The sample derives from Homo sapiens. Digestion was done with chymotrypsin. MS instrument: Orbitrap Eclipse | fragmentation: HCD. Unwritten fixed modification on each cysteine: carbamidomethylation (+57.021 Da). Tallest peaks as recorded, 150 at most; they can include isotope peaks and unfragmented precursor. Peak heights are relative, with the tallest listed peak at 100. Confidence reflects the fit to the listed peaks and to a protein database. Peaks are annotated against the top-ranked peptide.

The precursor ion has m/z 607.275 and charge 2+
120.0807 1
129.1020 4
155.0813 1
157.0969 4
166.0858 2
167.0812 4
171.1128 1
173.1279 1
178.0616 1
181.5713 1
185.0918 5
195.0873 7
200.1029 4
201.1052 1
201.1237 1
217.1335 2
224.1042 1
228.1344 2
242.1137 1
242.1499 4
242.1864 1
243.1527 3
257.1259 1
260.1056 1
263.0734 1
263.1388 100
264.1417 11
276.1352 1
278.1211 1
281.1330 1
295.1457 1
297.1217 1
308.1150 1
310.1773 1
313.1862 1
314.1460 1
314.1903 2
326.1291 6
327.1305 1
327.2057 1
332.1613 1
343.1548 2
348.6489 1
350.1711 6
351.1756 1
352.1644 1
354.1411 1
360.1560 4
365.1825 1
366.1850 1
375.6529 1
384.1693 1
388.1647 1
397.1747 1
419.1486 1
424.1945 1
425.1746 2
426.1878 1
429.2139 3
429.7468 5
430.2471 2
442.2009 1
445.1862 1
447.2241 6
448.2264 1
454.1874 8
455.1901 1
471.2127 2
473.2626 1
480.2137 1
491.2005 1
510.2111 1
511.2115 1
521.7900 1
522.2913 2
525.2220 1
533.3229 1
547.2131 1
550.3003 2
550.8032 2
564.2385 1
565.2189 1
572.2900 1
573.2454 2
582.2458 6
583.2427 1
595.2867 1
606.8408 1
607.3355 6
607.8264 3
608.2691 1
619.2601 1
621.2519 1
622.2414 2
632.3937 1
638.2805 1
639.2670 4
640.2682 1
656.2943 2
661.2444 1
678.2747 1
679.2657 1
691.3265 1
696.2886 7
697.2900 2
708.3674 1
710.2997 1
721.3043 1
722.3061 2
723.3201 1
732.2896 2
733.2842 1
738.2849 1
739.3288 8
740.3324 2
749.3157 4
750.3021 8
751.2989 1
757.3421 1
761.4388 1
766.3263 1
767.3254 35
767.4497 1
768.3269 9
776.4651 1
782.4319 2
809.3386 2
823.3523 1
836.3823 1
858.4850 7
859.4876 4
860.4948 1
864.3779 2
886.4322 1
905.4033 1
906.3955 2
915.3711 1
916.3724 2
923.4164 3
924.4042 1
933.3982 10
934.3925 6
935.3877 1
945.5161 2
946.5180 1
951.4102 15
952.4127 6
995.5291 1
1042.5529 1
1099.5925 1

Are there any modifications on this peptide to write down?
Modifications to report: none.

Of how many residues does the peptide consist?
Residue count: 12.

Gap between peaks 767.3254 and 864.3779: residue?
The residue mass of proline (P) is 97.0528, which matches the gap of 97.0525.

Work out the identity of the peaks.
y1 +F: 166.09
y2 +P: 263.14
y3 +S: 350.17
y4 +P: 447.22
b2 +GH: 195.09
b3 +M: 326.13
b4 +Q: 454.19
b5 +Q: 582.25
b6 +G: 639.27
b7 +G: 696.29
b7++: 348.65
b8 +A: 767.33
b8++: 384.17
b9 +P: 864.38
b10 +S: 951.41
y3-H2O: 332.16
y4-H2O: 429.21
b3-H2O: 308.12
b5-H2O: 564.24
b5-NH3: 565.22
b6-H2O: 621.25
b6-NH3: 622.24
b7-H2O: 678.27
b7-NH3: 679.27
b8-H2O: 749.32
b8-NH3: 750.30
b8-NH3++: 375.65
b10-H2O: 933.40
a8: 739.33
a9: 836.38
a10: 923.42
internal PS-CO: 157.10
internal PS-H2O: 167.08
internal PS: 185.09
internal QQ: 257.13
internal MQ: 260.11
internal QQG: 314.15
internal MQQ: 388.16
internal MQQG: 445.19
internal HMQQ: 525.22
Imm-F: 120.08
y2 iso1: 264.14
b3 iso1: 327.13
y3 iso1: 351.18
y4 iso1: 448.23
b4 iso1: 455.19
b6 iso1: 640.27
b7 iso1: 697.29
a8 iso1: 740.33
b8-NH3 iso1: 751.30
b8 iso1: 768.33
b10 iso1: 952.41

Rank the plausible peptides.
GHMQQGGAPSPF
ID confidence: 99%
Close rivals: -

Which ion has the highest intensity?
m/z 263.1388, ion y2, the last 2 residues (PF), charge 1+.

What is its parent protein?
ATP-dependent 6-phosphofructokinase, platelet type (PFKP, Q01813), residues 670 to 681.

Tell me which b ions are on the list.
b2, b3, b4, b5, b6, b7, b8, b9 and b10.

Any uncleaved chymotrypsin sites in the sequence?
None present.